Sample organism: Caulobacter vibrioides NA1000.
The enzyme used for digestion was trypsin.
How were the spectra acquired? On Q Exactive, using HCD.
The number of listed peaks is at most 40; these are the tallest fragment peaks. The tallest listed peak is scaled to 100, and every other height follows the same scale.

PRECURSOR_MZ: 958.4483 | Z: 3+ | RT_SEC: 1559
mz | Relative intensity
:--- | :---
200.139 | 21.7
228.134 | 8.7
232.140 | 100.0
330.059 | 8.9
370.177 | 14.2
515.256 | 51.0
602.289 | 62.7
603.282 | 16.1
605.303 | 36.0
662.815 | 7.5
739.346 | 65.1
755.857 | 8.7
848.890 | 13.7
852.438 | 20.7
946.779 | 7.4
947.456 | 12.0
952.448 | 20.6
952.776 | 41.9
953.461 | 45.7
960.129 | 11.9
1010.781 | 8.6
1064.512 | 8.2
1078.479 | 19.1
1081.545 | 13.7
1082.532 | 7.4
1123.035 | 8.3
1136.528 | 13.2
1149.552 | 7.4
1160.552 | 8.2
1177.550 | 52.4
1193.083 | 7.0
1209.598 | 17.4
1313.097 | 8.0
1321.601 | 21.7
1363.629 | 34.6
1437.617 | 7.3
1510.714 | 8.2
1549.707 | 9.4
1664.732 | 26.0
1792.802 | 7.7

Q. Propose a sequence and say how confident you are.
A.
1) NLTDADREYVWWDGAQTLHSPADGR	firm

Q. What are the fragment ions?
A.
- y2, 232.14
- y6, 602.29
- y7, 739.35
- y7²⁺, 370.18
- y8, 852.44
- y10, 1081.55
- y12, 1209.60
- y12²⁺, 605.30
- y13²⁺, 662.82
- y14, 1510.71
- y14²⁺, 755.86
- y15²⁺, 848.89
- b2, 228.13
- b9, 1078.48
- b10, 1177.55
- b11, 1363.63
- b12, 1549.71
- b13, 1664.73
- b15, 1792.80
- b19²⁺, 1136.53
- b23²⁺, 1321.60
- y10-NH3, 1064.51
- b23-NH3²⁺, 1313.10
- a2, 200.14
- a10, 1149.55
- parent-H2O³⁺, 952.45
- parent-NH3³⁺, 952.78